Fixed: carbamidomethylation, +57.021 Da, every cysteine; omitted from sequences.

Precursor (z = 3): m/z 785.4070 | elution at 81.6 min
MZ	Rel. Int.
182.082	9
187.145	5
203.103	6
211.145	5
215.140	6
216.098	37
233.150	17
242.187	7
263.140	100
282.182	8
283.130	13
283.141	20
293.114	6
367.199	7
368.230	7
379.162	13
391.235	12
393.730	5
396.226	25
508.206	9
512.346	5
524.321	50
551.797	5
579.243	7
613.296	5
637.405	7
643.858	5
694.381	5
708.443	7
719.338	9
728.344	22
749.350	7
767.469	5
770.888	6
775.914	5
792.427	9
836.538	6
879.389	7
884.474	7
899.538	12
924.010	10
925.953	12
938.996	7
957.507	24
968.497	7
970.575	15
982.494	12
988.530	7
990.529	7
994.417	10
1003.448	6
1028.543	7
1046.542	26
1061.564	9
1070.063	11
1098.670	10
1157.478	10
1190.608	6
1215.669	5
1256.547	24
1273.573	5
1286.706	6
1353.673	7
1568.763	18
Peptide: TNYEAGKDDYVKALPGQLKPF
How sure: very strong
Modifications: none
Precursor error: +1.6 ppm
Share of listed intensity explained: 68%
Backbone bonds with an ion: 14 of 20
Source protein: Glutathione S-transferase P (GSTP1, P09211)
Location: 110-130
Organism: Homo sapiens
Measured neutral mass: 2353.199 Da
Residues whose order the peaks leave open: T1-N2, G6-D8, P15-Q17, P20-F21
Explained peaks: y2 (263.140), y3 (391.235), y7^2 (393.730), y8 (899.538), y9 (970.575), y10 (1098.670), y17^2 (924.010), y18^2 (988.530), y19^2 (1070.063), b2 (216.098), b3 (379.162), b4 (508.206), b5 (579.243), b8 (879.389), b9 (994.417), b10 (1157.478), b11 (1256.547), b13^2 (728.344), b14 (1568.763), b17^2 (925.953), b18^2 (982.494), b19^2 (1046.542), b13-18^2 (719.338), internal LP (211.145), internal LK (242.187), internal ALP (282.182), internal PGQ (283.141), internal YE (293.114), internal LPGQ (396.226), internal PGQLK (524.321)

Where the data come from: In terms of species, the sample is from Homo sapiens. Sample details: method: Orbitrap Fusion Lumos, chymotrypsin digest, EThcD. The proteins were cleaved with chymotrypsin. Precursor fragmentation: HCD.